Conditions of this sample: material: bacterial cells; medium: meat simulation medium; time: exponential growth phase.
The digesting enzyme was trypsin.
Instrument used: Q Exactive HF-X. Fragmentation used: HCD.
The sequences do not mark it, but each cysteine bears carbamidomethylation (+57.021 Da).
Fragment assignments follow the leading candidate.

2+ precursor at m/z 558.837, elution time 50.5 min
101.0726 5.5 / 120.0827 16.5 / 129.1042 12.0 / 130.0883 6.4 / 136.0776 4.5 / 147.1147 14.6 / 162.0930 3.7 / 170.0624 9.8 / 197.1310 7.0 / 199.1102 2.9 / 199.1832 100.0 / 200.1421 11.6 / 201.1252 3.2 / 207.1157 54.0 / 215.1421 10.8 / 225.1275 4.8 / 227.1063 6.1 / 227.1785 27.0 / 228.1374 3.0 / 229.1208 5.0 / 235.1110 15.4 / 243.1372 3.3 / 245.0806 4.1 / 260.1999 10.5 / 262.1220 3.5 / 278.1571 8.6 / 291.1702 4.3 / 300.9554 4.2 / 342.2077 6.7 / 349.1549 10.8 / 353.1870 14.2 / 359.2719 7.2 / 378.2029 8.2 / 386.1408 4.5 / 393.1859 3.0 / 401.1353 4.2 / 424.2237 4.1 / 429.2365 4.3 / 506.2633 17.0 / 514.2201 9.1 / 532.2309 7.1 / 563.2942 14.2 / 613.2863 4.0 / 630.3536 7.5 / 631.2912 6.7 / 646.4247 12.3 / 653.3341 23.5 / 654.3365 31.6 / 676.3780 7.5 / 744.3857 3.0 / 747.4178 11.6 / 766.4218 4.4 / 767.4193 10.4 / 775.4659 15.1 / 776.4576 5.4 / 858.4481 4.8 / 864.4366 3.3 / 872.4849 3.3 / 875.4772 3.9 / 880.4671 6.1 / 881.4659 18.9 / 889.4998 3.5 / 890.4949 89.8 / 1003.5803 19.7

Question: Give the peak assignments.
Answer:
| m/z | ion |
|---|---|
| 129.1042 | y1-H2O |
| 130.0883 | y1-NH3 |
| 147.1147 | y1 |
| 199.1832 | a2 |
| 201.1252 | internal-SL |
| 227.1785 | b2 |
| 229.1208 | internal-LD |
| 245.0806 | internal-DE |
| 260.1999 | y2 |
| 342.2077 | b3 |
| 359.2719 | y3 |
| 646.4247 | y6 |
| 775.4659 | y7 |
| 872.4849 | y8-H2O |
| 890.4949 | y8 |
| 1003.5803 | y9 |

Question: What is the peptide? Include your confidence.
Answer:
1. LLDESSLVLK - almost certain
Likely also present: SFNIFGASGSK [z=2] - b2 235.1110, y3 291.1702, b3 349.1549, y4 378.2029, y6 506.2633, y7 653.3341, y8 766.4218, y9 880.4671